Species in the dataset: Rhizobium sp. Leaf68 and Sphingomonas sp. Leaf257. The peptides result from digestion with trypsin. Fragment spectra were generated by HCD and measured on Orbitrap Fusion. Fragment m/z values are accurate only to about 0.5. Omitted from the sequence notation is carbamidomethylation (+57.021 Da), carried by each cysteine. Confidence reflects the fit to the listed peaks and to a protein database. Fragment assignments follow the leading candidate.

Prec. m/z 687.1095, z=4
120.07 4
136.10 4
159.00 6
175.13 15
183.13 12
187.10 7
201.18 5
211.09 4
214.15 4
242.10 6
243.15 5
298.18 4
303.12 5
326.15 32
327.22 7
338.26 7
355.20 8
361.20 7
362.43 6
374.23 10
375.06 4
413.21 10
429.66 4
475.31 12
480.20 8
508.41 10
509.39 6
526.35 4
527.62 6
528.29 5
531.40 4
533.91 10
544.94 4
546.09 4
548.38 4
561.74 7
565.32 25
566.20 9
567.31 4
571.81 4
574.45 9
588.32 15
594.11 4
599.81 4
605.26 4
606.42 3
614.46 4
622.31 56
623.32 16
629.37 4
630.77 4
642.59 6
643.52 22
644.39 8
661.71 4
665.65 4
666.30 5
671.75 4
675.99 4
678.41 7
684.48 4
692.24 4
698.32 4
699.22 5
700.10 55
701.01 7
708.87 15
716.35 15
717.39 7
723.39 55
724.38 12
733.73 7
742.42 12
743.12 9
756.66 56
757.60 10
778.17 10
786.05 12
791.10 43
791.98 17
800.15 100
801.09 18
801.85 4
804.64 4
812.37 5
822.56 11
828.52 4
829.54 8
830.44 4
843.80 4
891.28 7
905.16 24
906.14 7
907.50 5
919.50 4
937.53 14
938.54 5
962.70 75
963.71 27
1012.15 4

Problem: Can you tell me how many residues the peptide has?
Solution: 24 amino acid residues.

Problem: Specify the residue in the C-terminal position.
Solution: It is arginine (R).

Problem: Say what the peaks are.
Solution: 800.15 -> b13 2+, 962.70 -> b16 2+, 622.31 -> y6, 756.66 -> b12 2+, 700.10 -> b11 2+, 723.39 -> y7, 791.10 -> b13-H2O 2+, 565.32 -> y5, 905.16 -> b15 2+, 643.52 -> b10 2+, 623.32 -> y6 isotope, 175.13 -> y1, 708.87 -> b18 3+, 937.53 -> y9, 724.38 -> y7 isotope, 822.56 -> y8, 508.41 -> y4, 533.91 -> b13 3+, 566.20 -> y5 isotope, 574.45 -> y11 2+, 361.20 -> y3, 187.10 -> a2, 938.54 -> y9 isotope, 136.10 -> immonium Y, 120.07 -> immonium F, 919.50 -> y9-H2O, 1012.15 -> b17 2+, 605.26 -> y6-NH3

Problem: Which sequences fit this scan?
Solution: DVRRPPCQLYLISPLDVTGGFADR, firm, 99%

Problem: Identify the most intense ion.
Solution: The peak at m/z 800.15 comes from b13 2+, that is, the first 13 residues (DVRRPPCQLYLIS), charge 2+.

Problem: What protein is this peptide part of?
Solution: Thiamine-phosphate synthase (thiE, A0ABU5LNP2, Sphingomonas sanguinis), residues 22 to 45.

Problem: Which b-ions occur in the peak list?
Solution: b10, b11, b12, b13, b15, b16, b17 and b18.